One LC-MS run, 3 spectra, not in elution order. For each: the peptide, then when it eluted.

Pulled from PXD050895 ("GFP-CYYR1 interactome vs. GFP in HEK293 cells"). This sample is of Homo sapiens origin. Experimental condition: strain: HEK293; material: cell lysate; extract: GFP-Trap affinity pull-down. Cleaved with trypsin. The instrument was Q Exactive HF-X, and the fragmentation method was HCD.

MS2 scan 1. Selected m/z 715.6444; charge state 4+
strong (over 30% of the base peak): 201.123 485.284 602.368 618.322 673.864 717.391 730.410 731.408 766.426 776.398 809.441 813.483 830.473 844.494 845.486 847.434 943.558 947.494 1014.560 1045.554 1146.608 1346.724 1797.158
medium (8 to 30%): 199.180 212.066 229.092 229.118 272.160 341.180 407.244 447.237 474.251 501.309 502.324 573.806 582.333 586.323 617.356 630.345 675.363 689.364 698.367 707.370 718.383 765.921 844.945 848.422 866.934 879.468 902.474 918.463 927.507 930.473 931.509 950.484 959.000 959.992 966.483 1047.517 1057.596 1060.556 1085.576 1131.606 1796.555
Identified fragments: {"y4": 501.31, "y5 +T": 602.37, "y6 +D": 717.39, "y7 +L": 830.47, "y8 +T": 931.51, "y9 +N": 1045.55, "y10 +T": 1146.61, "y10^2+": 573.81, "y11^2+ +L": 630.35, "y12 +S": 1346.72, "y12^2+": 673.86, "y13^2+ +I": 730.41, "y14^2+ +A": 765.92, "y15^2+ +S": 809.44, "y18^2+ +NNA": 959.00, "b6": 618.32, "b7 +I": 731.41, "b8 +L": 844.49, "b9 +V": 943.56, "b10 +N": 1057.60, "b11^2+ +N": 586.32, "y18-NH3^2+": 950.48, "b5-H2O": 485.28, "internal IS": 201.12, "internal NN": 229.09, "internal ID": 229.12, "internal SAI": 272.16, "y14^2+ 13C": 766.43}
Top hit: KFGGIDILVNNASAISLTNTLDTPTKR 99%
RT: 78.3 min

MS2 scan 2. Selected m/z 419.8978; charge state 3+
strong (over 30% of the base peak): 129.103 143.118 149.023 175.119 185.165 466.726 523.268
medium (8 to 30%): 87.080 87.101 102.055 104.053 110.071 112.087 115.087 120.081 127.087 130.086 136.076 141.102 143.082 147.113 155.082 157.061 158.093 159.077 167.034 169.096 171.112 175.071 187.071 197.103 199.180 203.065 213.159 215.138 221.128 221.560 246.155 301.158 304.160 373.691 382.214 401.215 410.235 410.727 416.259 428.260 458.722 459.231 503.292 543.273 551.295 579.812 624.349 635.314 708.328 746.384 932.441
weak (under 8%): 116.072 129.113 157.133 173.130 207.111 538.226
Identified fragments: {"y1 +R": 175.12, "y2 +E": 304.16, "y4 +KA": 503.29, "y6 +NE": 746.38, "y6^2+": 373.69, "y8 +GE": 932.44, "y8^2+": 466.73, "y9^2+ +I": 523.27, "y10^2+ +L": 579.81, "b2 +VL": 213.16, "y1-NH3": 158.09, "a2": 185.17, "imm(E)": 102.06, "imm(R-NH3)": 112.09, "imm(R)": 129.11}
Top hit: VLIGENEKAER 99%
RT: 25.0 min

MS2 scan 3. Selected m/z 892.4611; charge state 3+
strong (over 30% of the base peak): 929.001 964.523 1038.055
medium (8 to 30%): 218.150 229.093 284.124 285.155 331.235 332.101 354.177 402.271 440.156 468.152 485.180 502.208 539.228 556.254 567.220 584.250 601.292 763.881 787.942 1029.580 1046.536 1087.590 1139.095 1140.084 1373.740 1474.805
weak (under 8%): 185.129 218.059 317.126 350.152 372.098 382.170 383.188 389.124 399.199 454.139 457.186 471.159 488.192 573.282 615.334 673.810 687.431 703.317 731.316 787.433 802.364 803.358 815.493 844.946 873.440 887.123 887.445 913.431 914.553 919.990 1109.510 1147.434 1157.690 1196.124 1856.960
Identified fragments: {"y2 +AK": 218.15, "y3 +L": 331.24, "y4 +A": 402.27, "y7 +TAL": 687.43, "y8 +Q": 815.49, "y9 +V": 914.55, "y10 +D": 1029.58, "y11 +K": 1157.69, "y13 +SE": 1373.74, "y14 +T": 1474.81, "y15^2+ +V": 787.43, "y16^2+ +D": 844.95, "y18^2+ +PA": 929.00, "y19^2+ +A": 964.52, "y20^2+ +F": 1038.06, "y21^2+ +V": 1087.59, "y22^2+ +C": 1139.10, "y23^2+ +N": 1196.12, "b3 +LGN": 285.16, "b4 +N": 399.20, "b5 +C": 502.21, "y18-H2O^2+": 919.99, "b4-NH3": 382.17, "b5-NH3": 485.18, "b6-NH3": 584.25, "b7-NH3": 731.32, "b8-NH3": 802.36, "internal AL": 185.13, "internal NC": 218.06, "internal NN": 229.09, "internal PAD": 284.12, "internal NCV": 317.13, "internal NNC": 332.10, "internal CVF": 350.15, "internal GNNC": 389.12, "y15^2+ 13C": 787.94}
Top hit: LGNNCVFAPADVTSEKDVQTALALAK 99%
RT: 79.1 min